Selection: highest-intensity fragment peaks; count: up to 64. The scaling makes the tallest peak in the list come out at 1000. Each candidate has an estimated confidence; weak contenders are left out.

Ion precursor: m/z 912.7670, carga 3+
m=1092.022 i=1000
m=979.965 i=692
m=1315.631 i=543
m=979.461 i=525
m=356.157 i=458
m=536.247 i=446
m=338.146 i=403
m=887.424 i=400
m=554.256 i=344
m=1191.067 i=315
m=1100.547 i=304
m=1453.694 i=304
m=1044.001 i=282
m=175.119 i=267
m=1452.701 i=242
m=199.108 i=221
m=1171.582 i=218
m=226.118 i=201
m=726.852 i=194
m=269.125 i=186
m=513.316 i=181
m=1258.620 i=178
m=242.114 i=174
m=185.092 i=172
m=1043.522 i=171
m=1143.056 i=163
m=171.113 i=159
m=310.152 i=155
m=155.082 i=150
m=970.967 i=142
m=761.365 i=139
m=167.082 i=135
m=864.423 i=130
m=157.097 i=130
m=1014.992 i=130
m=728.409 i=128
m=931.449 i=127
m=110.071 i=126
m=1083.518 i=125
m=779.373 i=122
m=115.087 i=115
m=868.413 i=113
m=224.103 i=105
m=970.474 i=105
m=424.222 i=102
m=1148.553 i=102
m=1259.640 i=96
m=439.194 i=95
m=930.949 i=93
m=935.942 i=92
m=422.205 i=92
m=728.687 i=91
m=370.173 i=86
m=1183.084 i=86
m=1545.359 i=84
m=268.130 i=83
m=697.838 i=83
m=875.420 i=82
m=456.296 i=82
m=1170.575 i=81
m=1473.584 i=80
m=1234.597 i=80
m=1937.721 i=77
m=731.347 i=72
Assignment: GGGPSPTPGAPSPSHHGSAGGGGGSSQGPALR
Confidence: confident
PTMs: none | Chemical formula: C112H174N40O41 | Organism: Homo sapiens
Fragment assignments: [(110.071, "imm H"), (155.082, "int GP"), (157.097, "int PS-CO"), (167.082, "int PS-H2O"), (171.113, "int PT-CO"), (175.119, "y1+"), (185.092, "int PS"), (199.108, "int PT"), (224.103, "int GPS-H2O"), (226.118, "int PGA"), (242.114, "int GPS"), (269.125, "b4+"), (338.146, "b5-H2O+"), (356.157, "b5+"), (370.173, "int SQGP"), (424.222, "int PTPGA"), (456.296, "y4+"), (513.316, "y5+"), (536.247, "b7-H2O+"), (554.256, "b7+"), (726.852, "y17++"), (728.409, "y7+"), (761.365, "b10-H2O+"), (779.373, "b10+"), (887.424, "y20++"), (930.949, "y21++"), (931.449, "y21++ isotope"), (970.474, "y22-H2O++"), (970.967, "y22-NH3++"), (979.461, "y22++"), (979.965, "y22++ isotope"), (1014.992, "y23++"), (1043.522, "y12+"), (1083.518, "y13-NH3+"), (1092.022, "y25++"), (1100.547, "y13+"), (1171.582, "y14+"), (1191.067, "y27++"), (1234.597, "y28++"), (1258.620, "y15+"), (1315.631, "y16+"), (1452.701, "y17+"), (1453.694, "y17+ isotope")]

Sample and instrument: Sample species: Homo sapiens. The sample: clinical group: histologically normal; time: adult; material: frontal cortex; extract: basic reversed-phase peptide fractionation; method: basic reversed-phase fractionation, LTQ Orbitrap Elite; fraction: 20. Proteolytic enzyme: trypsin. Acquired with HCD fragmentation.